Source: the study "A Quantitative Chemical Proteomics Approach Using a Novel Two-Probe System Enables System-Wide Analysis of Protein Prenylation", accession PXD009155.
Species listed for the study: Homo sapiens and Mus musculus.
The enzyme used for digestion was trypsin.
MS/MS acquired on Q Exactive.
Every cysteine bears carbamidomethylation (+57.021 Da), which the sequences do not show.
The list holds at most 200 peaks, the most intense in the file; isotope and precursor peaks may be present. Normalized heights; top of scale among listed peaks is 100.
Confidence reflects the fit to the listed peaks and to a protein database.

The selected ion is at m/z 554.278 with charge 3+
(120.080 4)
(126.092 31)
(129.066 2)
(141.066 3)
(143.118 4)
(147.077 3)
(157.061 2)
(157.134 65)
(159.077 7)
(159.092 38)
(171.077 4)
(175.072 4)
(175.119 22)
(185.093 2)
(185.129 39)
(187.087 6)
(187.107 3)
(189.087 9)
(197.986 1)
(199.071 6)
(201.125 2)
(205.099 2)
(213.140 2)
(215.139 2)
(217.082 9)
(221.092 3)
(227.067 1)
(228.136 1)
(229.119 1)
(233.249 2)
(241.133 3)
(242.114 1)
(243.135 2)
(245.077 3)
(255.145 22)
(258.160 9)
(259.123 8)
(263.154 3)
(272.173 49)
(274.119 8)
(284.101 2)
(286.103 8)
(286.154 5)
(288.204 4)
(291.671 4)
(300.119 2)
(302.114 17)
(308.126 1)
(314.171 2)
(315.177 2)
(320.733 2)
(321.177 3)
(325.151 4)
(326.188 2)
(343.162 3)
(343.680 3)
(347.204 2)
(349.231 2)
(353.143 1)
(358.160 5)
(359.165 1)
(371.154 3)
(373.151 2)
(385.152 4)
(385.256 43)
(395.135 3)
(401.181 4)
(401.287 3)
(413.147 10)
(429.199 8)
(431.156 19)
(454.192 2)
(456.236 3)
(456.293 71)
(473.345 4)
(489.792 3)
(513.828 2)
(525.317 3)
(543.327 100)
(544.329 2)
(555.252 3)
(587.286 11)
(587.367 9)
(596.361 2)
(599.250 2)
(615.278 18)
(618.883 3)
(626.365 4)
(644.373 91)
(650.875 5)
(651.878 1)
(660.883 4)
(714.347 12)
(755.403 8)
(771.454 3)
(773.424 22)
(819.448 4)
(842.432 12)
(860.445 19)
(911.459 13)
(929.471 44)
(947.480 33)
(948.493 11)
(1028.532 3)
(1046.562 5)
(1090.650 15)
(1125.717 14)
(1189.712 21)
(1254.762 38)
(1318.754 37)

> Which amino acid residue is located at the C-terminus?
Arginine, symbol R.

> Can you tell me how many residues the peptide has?
It contains 15 residues.

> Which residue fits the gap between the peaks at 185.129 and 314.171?
Taking the difference yields 129.042, in agreement with glutamate (E), residue mass 129.043.

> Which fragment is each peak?
y1+ +R 175.119; y2+ +P 272.173; y3+ +L 385.256; y4+ +A 456.293; y5+ +S 543.327; y6+ +T 644.373; y7+ +E 773.424; y8+ +S 860.445; y9+ +S 947.480; b2+ +AL 185.129; b3+ +E 314.171; b4+ +D 429.199; b5+ +W 615.278; b6+ +V 714.347; y2-NH3+ 255.145; y5-H2O+ 525.317; y6-H2O+ 626.365; y7-H2O+ 755.403; y8-H2O+ 842.432; y9-H2O+ 929.471; y10-H2O+ 1028.532; a2+ 157.134; a5+ 587.286; int(SA-H2O) 141.066; int(SS-CO) 147.077; int(SS-H2O) 157.061; int(SA) 159.077; int(TS-H2O) 171.077; int(SS) 175.072; int(VS) 187.107; int(TS) 189.087; int(SE-H2O) 199.071; int(LE-CO) 215.139; int(SE) 217.082; int(ED-H2O) 227.067; int(LE) 243.135; int(ED) 245.077; int(WV-CO) 258.160; int(DW-CO) 274.119; int(WV) 286.154; int(DW) 302.114; int(LED) 358.160; int(DWV) 401.181; int(EDW-H2O) 413.147; int(EDW) 431.156; immonium W 159.092; int(LED) 13C 359.165; y5+ 13C 544.329

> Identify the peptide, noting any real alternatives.
ALEDWVSSETSALPR
Conf.: 0.99

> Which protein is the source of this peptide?
DDB1- and CUL4-associated factor 8 (DCAF8, Q5TAQ9, Homo sapiens), residues 135 to 149.

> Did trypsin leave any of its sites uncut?
No site was missed.

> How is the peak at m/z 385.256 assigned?
The m/z 385.256 peak is y3+, meaning the last 3 residues (LPR), charge 1+.